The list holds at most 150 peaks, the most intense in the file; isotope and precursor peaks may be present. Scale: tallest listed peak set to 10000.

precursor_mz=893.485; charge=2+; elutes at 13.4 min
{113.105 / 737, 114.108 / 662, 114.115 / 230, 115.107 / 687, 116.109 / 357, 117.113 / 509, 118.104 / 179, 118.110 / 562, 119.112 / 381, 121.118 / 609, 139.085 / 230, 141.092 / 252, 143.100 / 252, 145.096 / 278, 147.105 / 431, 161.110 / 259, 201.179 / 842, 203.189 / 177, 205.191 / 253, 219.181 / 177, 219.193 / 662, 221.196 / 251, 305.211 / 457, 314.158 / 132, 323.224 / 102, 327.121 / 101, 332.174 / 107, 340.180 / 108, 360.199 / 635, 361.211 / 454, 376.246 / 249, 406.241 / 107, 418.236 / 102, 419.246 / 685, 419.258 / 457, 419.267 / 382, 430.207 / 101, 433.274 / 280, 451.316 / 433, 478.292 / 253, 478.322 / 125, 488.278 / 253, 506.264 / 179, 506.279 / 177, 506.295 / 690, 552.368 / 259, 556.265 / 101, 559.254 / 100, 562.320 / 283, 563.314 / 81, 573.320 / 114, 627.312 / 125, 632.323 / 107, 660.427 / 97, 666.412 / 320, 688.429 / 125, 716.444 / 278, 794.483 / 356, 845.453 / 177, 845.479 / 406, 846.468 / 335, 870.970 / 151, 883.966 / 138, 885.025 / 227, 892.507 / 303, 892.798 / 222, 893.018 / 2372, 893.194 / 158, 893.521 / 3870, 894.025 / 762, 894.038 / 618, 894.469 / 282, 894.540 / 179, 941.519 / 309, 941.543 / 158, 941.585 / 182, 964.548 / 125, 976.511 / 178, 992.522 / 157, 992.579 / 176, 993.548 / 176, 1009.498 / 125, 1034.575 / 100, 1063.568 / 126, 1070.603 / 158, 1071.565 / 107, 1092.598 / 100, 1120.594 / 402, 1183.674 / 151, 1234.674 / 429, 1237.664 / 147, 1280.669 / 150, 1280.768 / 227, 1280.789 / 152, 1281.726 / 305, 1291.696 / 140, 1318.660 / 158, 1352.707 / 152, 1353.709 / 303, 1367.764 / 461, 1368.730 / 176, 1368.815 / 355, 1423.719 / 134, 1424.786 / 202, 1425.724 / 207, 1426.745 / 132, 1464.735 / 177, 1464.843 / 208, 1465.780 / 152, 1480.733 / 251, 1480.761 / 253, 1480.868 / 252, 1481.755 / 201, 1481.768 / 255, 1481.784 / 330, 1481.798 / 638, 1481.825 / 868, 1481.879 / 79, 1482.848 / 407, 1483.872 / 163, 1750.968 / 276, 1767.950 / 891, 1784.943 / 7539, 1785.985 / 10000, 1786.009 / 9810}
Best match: [+304.2054]-NSPLEFQNTK[+304.2054]
Confidence: 90%
Alternatives: none found
Share of listed intensity explained: 30%; Bonds covered: 9 of 9; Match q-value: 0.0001; Observed mass: 1784.955 Da
Matched peaks: y1+ = 451.32, y2+ = 552.37, y3+ = 666.41, y4+ = 794.48, y5+ = 941.54, y6+ = 1070.60, y7+ = 1183.67, y9+ = 1367.76, b1+ = 419.26, b2+ = 506.30, b5+ = 845.48, b6+ = 992.52, b7+ = 1120.59, b2-H2O+ = 488.28, b9-NH3+ = 1318.66, a2+ = 478.29, a6+ = 964.55, precursor+ = 1786.01, reporter = 113.11, reporter = 114.11, reporter = 114.12, reporter = 115.11, reporter = 116.11, reporter = 117.11, reporter = 118.10, reporter = 118.11, reporter = 119.11, reporter = 121.12

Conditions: The analysed material came from Arachis hypogaea. Cleaved with trypsin. Instrument of acquisition: TripleTOF 5600.